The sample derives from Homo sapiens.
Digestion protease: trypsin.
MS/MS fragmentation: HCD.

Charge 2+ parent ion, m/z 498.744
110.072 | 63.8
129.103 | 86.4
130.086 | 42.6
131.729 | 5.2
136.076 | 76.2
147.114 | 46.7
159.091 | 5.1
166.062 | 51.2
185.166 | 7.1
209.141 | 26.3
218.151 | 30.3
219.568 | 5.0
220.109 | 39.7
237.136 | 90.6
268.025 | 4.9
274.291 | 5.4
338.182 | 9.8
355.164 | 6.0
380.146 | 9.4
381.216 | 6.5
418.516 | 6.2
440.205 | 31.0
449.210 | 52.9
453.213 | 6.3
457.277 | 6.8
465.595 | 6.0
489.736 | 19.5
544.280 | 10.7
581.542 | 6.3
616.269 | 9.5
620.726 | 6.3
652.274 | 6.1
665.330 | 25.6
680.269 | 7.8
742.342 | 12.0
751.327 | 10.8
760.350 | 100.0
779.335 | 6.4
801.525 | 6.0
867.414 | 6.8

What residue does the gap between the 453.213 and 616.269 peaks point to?
The gap is 163.056, which matches tyrosine (Y), residue mass 163.063.

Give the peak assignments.
147.114 is y(1); 218.151 is y(2); 381.216 is y(3); 544.280 is y(4); 760.350 is y(6); 449.210 is y(7)^2; 237.136 is b(2); 338.182 is b(3); 453.213 is b(4); 616.269 is b(5); 779.335 is b(6); 129.103 is y(1)-H2O; 130.086 is y(1)-NH3; 742.342 is y(6)-H2O; 440.205 is y(7)-H2O^2; 209.141 is a(2); 489.736 is precursor-H2O^2; 380.146 is int(TDY); 110.072 is H immonium; 136.076 is Y immonium

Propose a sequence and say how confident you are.
VHTDYYAK
Estimated confidence: 0.99